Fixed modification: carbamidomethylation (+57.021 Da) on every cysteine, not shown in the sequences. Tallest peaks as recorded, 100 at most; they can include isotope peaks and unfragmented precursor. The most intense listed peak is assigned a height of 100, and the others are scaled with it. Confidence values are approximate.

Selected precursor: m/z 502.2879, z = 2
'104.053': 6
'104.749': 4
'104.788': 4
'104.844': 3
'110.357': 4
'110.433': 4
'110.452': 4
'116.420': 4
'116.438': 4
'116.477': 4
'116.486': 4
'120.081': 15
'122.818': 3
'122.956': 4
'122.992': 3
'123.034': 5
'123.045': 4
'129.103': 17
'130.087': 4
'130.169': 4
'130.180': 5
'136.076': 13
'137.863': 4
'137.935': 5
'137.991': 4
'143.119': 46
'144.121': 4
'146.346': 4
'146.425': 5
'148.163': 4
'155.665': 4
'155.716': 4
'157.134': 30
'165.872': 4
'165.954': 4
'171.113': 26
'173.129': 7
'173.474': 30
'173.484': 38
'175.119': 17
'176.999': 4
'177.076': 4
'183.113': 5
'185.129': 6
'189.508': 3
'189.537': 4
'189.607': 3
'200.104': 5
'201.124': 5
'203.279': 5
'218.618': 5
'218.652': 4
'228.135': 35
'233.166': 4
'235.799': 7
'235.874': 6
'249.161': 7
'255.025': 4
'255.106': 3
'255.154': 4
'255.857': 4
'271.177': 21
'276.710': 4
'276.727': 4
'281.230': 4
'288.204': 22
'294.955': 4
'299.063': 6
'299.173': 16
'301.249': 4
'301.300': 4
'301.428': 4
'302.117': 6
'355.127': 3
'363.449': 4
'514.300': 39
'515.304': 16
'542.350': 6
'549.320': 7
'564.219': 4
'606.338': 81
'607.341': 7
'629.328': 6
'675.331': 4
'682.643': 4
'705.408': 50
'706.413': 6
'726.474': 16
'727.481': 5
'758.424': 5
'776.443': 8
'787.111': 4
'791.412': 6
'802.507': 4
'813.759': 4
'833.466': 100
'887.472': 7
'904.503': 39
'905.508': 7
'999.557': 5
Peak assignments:
- y1 +R, 175.12
- y2 +L, 288.20
- y4 +FN, 549.32
- y5 +G, 606.34
- y6 +V, 705.41
- y7 +A, 776.44
- y8 +G, 833.47
- y9 +A, 904.50
- b2 +VA, 171.11
- b3 +G, 228.14
- b4 +A, 299.17
- y2-NH3, 271.18
- y9-NH3, 887.47
- a2, 143.12
- AGA internal, 200.10
- Imm-F, 120.08
- a2 isotope, 144.12
- y5 isotope, 607.34
- y6 isotope, 706.41
- y9 isotope, 905.51
Putative IDs:
- VAGAVGFNLR | secure, 99%
Molecular formula: C45H74N14O12
Theoretical neutral mass: 1002.5611 Da
Error: +0.2 ppm
Backbone bonds with an ion: 8 of 9
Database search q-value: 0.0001
Organism: Nitratidesulfovibrio vulgaris
Neutral mass: 1002.561 Da
Order not shown by the fragments: F7-N8

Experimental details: The biological material was derived from Nitratidesulfovibrio vulgaris str. Hildenborough. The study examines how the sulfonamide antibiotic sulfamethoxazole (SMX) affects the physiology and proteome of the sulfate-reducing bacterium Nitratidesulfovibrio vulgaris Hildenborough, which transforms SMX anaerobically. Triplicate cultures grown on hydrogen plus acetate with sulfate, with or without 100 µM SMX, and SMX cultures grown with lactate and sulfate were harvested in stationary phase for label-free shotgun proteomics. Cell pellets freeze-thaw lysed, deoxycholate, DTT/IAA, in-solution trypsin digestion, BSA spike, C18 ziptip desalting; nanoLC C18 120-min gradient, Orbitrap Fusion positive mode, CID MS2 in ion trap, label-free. Digestion: trypsin. Acquisition: HCD on Orbitrap Fusion.